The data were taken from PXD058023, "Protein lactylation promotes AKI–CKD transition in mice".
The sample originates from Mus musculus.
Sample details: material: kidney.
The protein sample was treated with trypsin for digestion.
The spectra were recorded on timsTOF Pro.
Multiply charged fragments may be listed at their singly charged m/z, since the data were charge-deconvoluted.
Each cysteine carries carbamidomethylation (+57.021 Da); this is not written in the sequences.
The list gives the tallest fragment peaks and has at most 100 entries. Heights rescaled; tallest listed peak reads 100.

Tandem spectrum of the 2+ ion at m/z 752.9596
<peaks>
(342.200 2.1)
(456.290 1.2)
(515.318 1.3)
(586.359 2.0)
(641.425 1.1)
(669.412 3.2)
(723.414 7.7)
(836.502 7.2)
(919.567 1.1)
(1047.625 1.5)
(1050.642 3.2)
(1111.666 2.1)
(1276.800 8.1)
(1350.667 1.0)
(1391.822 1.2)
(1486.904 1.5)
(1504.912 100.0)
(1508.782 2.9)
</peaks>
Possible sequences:
* LDILK(hib)IHAGPITK (confidence 90%)
Modified residues: hydroxyisobutyrylation on K5
Molecular formula: C70H121N17O19
Calculated monoisotopic mass: 1503.9025 Da
Mass error: +1.4 ppm
Intensity explained: 94%
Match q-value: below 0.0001
Species: Mus musculus
Residues the ladder does not order: P10-K13
Identified fragments: b3 at 342.200, y5 at 515.318, y6 at 586.359, a5 at 641.425, b5 at 669.412, y7 at 723.414, y8 at 836.502, b7 at 919.567, b9 at 1047.625, y9 at 1050.642, y11 at 1276.800, y12 at 1391.822, p at 1504.912